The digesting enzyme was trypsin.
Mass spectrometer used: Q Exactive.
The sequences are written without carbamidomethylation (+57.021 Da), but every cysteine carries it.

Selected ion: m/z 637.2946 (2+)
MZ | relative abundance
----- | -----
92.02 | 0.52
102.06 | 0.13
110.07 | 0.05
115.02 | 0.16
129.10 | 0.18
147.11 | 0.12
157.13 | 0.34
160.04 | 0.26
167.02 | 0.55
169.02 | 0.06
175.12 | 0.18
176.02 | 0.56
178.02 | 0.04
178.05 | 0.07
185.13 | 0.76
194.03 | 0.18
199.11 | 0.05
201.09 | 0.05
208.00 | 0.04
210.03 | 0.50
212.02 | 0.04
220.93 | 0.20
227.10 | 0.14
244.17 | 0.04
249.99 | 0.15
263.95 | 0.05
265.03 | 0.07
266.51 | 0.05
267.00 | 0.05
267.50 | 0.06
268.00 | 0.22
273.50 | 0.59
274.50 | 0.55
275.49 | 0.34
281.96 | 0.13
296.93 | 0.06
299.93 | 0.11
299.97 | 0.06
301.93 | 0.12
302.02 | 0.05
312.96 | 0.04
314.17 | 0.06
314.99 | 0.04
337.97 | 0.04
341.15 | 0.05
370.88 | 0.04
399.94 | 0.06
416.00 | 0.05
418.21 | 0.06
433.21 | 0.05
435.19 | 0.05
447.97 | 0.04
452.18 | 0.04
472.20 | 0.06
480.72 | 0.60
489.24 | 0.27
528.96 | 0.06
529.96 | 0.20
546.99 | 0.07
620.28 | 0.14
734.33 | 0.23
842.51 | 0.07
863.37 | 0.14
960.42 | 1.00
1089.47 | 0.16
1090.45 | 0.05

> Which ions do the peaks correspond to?
175.12 y1; 418.21 y3; 489.24 y4; 620.28 y5; 734.33 y6; 863.37 y7; 960.42 y8; 480.72 y8^2; 1089.47 y9; 185.13 b2; 314.17 b3; 472.20 y8-17^2; 157.13 a2; 341.15 internal-PEN; 102.06 imm E

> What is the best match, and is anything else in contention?
LAEPENMAQDR
Probability: 99%

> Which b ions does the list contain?
b2 and b3.

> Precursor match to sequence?
With a calculated m/z of 637.2957, the error comes to -1.7 ppm.

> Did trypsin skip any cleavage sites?
No site was missed.